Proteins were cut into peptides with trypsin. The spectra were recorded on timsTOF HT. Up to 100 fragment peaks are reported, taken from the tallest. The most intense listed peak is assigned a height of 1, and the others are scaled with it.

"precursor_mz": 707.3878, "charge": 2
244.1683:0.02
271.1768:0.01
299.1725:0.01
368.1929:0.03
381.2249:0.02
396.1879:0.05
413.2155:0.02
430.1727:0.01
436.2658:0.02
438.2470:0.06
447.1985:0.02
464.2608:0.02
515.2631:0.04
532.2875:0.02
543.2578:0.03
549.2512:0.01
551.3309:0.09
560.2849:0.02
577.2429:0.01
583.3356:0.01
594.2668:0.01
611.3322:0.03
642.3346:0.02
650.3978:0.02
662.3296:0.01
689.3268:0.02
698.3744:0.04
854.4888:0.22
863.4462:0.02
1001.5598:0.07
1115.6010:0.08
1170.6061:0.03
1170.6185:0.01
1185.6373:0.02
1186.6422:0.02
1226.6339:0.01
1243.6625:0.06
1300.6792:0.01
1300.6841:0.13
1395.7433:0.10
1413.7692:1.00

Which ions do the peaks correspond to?
| m/z | ion |
|---|---|
| 1413.7692 | precursor |
| 854.4888 | y8 |
| 551.3309 | y5 |
| 1115.6010 | y10 |
| 1001.5598 | y9 |
| 1243.6625 | y12 |
| 438.2470 | y4 |
| 396.1879 | b5-NH3 |
| 698.3744 | precursor-H2O^2 |
| 543.2578 | b6-NH3 |
| 1170.6061 | b12 |
| 650.3978 | y6 |
| 413.2155 | b5 |
| 1186.6422 | y11 |
| 560.2849 | b6 |
| 244.1683 | y2 |
| 381.2249 | y3 |
| 532.2875 | a6 |
| 642.3346 | y13-NH3^2 |
| 863.4462 | b9 |
| 1300.6792 | y13 |
| 271.1768 | a4 |
| 1226.6339 | y12-NH3 |
| 299.1725 | b4 |

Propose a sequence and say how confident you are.
IGGANFFGVLGHPK [0.99]

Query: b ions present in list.
b4, b5, b6, b9 and b12.

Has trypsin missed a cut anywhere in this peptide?
No missed sites.

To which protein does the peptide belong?
Virion protein (A0A6M4B7P5, Pseudomonas phage), residues 79 to 92.

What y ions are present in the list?
y2, y3, y4, y5, y6, y8, y9, y10, y11, y12 and y13.